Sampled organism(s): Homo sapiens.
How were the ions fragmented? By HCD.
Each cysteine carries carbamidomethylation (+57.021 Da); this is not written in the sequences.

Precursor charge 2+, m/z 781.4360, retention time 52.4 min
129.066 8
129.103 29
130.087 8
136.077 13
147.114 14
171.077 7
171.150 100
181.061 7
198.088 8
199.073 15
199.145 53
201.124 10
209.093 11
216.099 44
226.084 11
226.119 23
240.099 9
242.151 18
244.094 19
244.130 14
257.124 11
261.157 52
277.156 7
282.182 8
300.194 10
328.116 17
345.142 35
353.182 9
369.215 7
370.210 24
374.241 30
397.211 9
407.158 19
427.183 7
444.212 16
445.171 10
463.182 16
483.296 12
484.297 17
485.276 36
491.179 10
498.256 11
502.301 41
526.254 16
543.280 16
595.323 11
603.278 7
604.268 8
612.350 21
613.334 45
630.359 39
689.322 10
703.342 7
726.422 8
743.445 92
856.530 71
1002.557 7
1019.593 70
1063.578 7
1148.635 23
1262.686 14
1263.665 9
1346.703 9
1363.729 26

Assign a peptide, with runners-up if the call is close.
{"VVTNEYLLQQLNK": 0.99}

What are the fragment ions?
y(1)-18 (129.103), y(1)-17 (130.087), Y immonium (136.077), y(1) (147.114), a(2) (171.150), internal TN-18 (198.088), b(2) (199.145), internal VT (201.124), internal TN (216.099), internal NE-18 (226.084), internal LQ (242.151), internal NE (244.094), y(2)-17 (244.130), internal QQ (257.124), y(2) (261.157), internal YL (277.156), b(3)-18 (282.182), b(3) (300.194), internal TNE (345.142), internal LQQ (370.210), y(3) (374.241), b(4)-17 (397.211), internal NEY (407.158), internal VTNE (444.212), internal LLQQ (483.296), y(4)-17 (485.276), y(4) (502.301), b(5)-17 (526.254), b(5) (543.280), y(5)-17 (613.334), y(5) (630.359), b(6)-17 (689.322), y(6)-17 (726.422), y(6) (743.445), y(7) (856.530), y(8) (1019.593), y(9) (1148.635), y(10) (1262.686), y(11)-17 (1346.703), y(11) (1363.729)

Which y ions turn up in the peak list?
y1, y2, y3, y4, y5, y6, y7, y8, y9, y10 and y11.

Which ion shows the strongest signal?
It is a(2) at m/z 171.150: the first 2 residues (VV), charge 1+, minus CO.

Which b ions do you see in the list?
b2, b3 and b5.

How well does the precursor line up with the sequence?
Calc. m/z 781.4329, error +4.0 ppm.